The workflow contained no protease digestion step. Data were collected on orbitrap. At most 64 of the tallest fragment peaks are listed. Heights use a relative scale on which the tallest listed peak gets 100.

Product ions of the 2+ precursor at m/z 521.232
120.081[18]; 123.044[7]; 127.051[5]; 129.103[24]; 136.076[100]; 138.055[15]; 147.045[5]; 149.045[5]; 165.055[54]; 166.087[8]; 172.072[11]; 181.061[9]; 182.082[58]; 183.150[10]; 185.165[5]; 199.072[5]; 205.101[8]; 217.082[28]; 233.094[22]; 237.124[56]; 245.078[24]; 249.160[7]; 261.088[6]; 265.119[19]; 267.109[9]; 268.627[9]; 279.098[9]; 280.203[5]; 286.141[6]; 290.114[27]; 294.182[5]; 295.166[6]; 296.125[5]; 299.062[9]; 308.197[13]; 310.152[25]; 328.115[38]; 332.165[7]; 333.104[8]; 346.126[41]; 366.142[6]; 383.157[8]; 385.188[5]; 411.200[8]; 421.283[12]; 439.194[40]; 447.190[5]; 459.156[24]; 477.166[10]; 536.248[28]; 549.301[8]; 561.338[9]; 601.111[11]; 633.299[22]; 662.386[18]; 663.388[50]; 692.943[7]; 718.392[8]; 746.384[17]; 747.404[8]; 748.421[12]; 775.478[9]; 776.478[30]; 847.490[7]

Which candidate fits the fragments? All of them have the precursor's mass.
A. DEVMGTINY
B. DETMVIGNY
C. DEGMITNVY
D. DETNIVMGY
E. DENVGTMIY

B
How many b and y ions match? 3 for A, 5 for B, 2 for C, 3 for D and 3 for E.

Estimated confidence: near certain
Fragment annotation: 136.076 = imm(Y), 182.082 = y1, 217.082 = a2, 245.078 = b2, 279.098 = y2-NH3, 296.125 = y2, 328.115 = b3-H2O, 332.165 = int(TMV), 346.126 = b3, 459.156 = b4-H2O, 477.166 = b4